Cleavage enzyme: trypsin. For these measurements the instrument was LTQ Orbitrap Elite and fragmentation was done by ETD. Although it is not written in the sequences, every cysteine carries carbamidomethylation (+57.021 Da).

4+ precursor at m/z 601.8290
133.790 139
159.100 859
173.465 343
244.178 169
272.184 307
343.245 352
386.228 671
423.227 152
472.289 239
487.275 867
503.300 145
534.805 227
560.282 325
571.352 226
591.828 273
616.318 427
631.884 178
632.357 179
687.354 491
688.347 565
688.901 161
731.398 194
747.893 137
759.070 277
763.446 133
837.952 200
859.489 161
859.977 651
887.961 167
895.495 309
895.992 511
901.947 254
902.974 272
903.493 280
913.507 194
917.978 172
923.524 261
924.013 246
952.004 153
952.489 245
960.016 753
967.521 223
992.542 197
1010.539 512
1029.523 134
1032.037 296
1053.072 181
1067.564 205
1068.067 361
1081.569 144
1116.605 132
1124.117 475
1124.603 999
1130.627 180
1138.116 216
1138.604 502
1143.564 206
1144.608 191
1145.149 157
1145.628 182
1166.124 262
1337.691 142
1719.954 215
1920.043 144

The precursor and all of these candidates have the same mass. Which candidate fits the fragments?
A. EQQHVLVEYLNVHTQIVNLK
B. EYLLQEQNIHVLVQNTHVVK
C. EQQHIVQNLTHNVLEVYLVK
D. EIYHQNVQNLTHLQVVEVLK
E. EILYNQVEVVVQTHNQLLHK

Chosen: D (EIYHQNVQNLTHLQVVEVLK). Matched ions (c and z): 5 for A, 3 for B, 5 for C, 19 for D and 2 for E.

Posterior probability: 99%
Interpreted peaks: 244.178: z2; 343.245: z3; 472.289: z4; 571.352: z5; 631.884: z11 2+; 688.901: z12 2+; 859.489: z15 2+; 923.524: z16 2+; 423.227: c3; 560.282: c4; 688.347: c5; 1029.523: c8; 1143.564: c9; 917.978: c15 2+; 967.521: c16 2+; 1032.037: c17 2+; 1081.569: c18 2+; 1138.116: c19 2+; 759.070: c19 3+